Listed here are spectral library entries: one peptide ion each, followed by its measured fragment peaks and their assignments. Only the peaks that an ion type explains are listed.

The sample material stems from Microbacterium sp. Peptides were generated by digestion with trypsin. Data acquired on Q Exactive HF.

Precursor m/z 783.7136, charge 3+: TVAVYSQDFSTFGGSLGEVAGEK
mz 171.113 y 78 id internal VA,
mz 173.129 y 1000 id a2,
mz 187.072 y 54 id internal GE,
mz 201.124 y 622 id b2,
mz 205.097 y 58 id internal FG,
mz 244.094 y 57 id internal QD,
mz 272.161 y 569 id b3,
mz 331.125 y 109 id internal SQD,
mz 333.177 y 248 id y3,
mz 343.234 y 70 id a4,
mz 371.230 y 177 id b4,
mz 404.214 y 307 id y4,
mz 494.187 y 106 id internal YSQD,
mz 503.281 y 163 id y5,
mz 632.321 y 100 id y6,
mz 689.347 y 573 id y7,
mz 802.428 y 169 id y8,
mz 864.406 y 95 id b8,
mz 889.456 y 76 id y9,
mz 946.490 y 203 id y10,
mz 985.504 y 52 id y11-18,
mz 1003.507 y 480 id y11,
mz 1150.583 y 148 id y12,
mz 1251.630 y 53 id y13,
mz 1252.626 y 56 id y13 13C,
mz 1338.664 y 61 id y14
ID confidence: high, 99%

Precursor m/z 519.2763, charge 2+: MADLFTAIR
mz 86.097 y 332 id imm(L/I),
mz 104.053 y 1000 id imm(M),
mz 120.081 y 115 id imm(F),
mz 158.092 y 18 id y1-17,
mz 175.090 y 759 id a2,
mz 175.118 y 264 id y1,
mz 203.085 y 354 id b2,
mz 271.176 y 48 id y2-17,
mz 288.202 y 45 id y2,
mz 300.157 y 22 id internal ADL,
mz 318.112 y 564 id b3,
mz 359.241 y 74 id y3,
mz 376.186 y 23 id internal DLF,
mz 443.262 y 25 id y4-17,
mz 460.288 y 321 id y4,
mz 607.357 y 592 id y5,
mz 720.441 y 339 id y6,
mz 835.467 y 554 id y7,
mz 888.495 y 22 id y8-18,
mz 906.503 y 307 id y8
ID confidence: high, 99%

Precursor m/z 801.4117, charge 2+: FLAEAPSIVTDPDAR
mz 120.081 y 748 id imm(F),
mz 173.129 y 328 id internal SI-28,
mz 174.130 y 88 id internal SI-28 13C,
mz 175.119 y 173 id y1,
mz 201.088 y 279 id internal AE,
mz 201.124 y 346 id internal SI,
mz 233.164 y 814 id a2,
mz 246.157 y 856 id y2,
mz 261.160 y 586 id b2,
mz 272.125 y 454 id internal AEA,
mz 314.172 y 147 id internal LAE,
mz 332.199 y 339 id b3,
mz 458.236 y 1000 id y4,
mz 461.239 y 111 id b4,
mz 674.314 y 111 id y6,
mz 773.385 y 135 id y7,
mz 1070.542 y 940 id y10,
mz 1141.577 y 115 id y11
ID confidence: high, 99%